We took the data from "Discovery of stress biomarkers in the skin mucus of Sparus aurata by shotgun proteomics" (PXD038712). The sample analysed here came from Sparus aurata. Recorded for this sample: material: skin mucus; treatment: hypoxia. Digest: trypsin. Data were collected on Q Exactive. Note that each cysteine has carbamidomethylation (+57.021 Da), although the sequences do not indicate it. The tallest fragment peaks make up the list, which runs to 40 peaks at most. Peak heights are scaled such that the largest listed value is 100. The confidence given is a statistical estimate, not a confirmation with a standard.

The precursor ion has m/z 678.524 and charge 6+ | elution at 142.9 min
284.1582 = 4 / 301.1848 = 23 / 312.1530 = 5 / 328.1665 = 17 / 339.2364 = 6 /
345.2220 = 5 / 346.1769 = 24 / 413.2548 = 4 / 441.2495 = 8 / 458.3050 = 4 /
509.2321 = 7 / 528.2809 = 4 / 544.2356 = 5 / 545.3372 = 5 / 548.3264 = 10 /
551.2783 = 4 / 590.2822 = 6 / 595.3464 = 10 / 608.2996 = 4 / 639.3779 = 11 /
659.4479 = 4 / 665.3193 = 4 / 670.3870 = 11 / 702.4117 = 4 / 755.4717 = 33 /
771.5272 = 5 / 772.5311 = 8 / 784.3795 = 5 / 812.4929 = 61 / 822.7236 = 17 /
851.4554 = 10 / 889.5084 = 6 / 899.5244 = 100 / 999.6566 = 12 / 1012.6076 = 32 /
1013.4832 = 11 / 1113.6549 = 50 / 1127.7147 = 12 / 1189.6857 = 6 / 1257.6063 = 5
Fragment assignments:
ion	m/z
y3	301.18
y6	639.38
y8	851.46
y11	1189.69
y11²⁺	595.35
y13²⁺	702.41
b11	1257.61
y3-NH3	284.16
Suggested sequence: MLPAMDRPMTLPSFPDVPAGGPEVGVTLPLKPDPQIPGK (weak, 60%)
Precursor neutral mass: 4065.100 Da